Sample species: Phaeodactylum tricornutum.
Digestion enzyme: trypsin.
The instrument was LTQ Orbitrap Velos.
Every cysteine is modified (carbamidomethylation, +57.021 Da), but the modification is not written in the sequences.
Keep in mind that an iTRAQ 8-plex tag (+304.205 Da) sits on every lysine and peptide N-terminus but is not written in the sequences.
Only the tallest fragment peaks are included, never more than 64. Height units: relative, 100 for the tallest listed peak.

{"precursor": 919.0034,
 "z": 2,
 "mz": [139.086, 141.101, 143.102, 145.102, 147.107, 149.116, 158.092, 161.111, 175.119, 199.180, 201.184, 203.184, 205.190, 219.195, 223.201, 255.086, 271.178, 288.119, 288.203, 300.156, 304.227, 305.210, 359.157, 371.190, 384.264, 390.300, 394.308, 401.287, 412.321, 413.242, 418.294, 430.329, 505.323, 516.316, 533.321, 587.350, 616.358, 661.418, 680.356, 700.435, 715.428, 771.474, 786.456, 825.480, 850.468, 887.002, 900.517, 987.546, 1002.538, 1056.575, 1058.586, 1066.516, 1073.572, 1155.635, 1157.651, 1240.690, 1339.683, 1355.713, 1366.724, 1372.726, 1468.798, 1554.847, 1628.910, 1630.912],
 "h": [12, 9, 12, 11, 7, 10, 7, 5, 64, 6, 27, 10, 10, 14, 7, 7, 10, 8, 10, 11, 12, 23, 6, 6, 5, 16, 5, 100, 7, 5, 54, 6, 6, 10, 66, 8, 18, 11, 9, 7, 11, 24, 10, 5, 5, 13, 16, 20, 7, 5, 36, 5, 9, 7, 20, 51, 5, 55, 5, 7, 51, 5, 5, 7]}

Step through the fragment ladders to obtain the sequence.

Charge 2+ and m/z 919.0034 put the neutral mass of the precursor at 1835.992 Da.

y ladder (C-terminus first), start = water + proton (19.018):
y1 175.119: +156.101 = R
y2 288.203: +113.084 = L/I
y3 401.287: +113.084 = L/I
y4 516.316: +115.029 = D
y5 587.350: +71.034 = A
y6 700.435: +113.085 = L/I
y7 771.474: +71.039 = A
y8 900.517: +129.043 = E
y9 987.546: +87.029 = S
y10 1058.586: +71.040 = A
y11 1157.651: +99.065 = V
Between the last y ion and the whole peptide (MH+): 679.35 = a stretch that the mass alone does not identify

Here is the b series, read from the N-terminus and starting from a proton (1.007):
b1 418.294: +417.287 = L/I with the terminal +304.21
b2 533.321: +115.027 = D
b3 680.356: +147.035 = M(+15.99)
b5 850.468: +170.112 = maybe A + V, or G + L/I; order not shown

The peptide comes out as IDM(+15.99)VASEALADLIR, calculated mass 1835.997 Da. The masses do not tell L from I, so that choice is not read from the ladders.

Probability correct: 0.99
Labelled peaks:
- 401.287: y3
- 533.321: b2
- 175.119: y1
- 1355.713: y13-CH4SO
- 418.294: b1
- 1240.690: y12-CH4SO
- 1058.586: y10
- 771.474: y7
- 305.210: whole tag
- 1157.651: y11
- 987.546: y9
- 616.358: b3-CH4SO
- 390.300: a1
- 900.517: y8
- 887.002: precursor-CH4SO++
- 300.156: int. LAD
- 715.428: b4-CH4SO
- 288.203: y2
- 271.178: y2-NH3
- 516.316: y4
- 1073.572: b8-CH4SO
- 680.356: b3
- 587.350: y5
- 288.119: int. ASE
- 158.092: y1-NH3
- 1372.726: b11-CH4SO
- 1002.538: b7-CH4SO
- 700.435: y6
- 371.190: int. ALAD
- 505.323: a2
- 359.157: int. ASEA
- 384.264: y3-NH3
- 413.242: int. LADL
- 850.468: b5